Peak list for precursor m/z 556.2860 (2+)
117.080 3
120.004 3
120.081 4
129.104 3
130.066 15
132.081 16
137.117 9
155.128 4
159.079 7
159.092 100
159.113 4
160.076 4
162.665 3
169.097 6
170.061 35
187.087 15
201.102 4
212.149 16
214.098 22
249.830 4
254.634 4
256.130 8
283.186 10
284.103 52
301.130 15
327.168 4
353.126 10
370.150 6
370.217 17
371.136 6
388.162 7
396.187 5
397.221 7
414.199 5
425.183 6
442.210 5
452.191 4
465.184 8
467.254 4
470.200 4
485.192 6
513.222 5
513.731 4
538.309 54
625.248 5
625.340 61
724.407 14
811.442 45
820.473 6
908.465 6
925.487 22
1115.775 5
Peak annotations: 155.128 y1, 212.149 y2, 283.186 y3, 370.217 y4, 538.309 y6, 625.340 y7, 724.407 y8, 811.442 y9, 925.487 y10, 301.130 b2, 388.162 b3, 137.117 y1-H2O, 397.221 y9-H2O^2+, 908.465 y10-NH3, 284.103 b2-NH3, 370.150 b3-H2O, 371.136 b3-NH3, 470.200 b4-NH3, 169.097 int(PA), 256.130 int(SPA), 327.168 int(PASA), 159.092 imm(W)
Match: WNSVSPASAGK[Label:13C(6)15N(2)]
Confidence: near certain
Theoretical neutral mass: 1110.5549 Da
Precursor error: +2.3 ppm
Intensity explained: 68%
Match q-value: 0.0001
From protein: Protein LYRIC (MTDH, Q86UE4)
Location: 304-314
Organism: Homo sapiens
Measured neutral mass: 1110.557 Da

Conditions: The sample was obtained from Homo sapiens. Sample details: strain: MKN-74; material: cells; health: stomach cancer; fraction: fraction 7. Protease: trypsin. Which instrument and fragmentation? Q Exactive and HCD.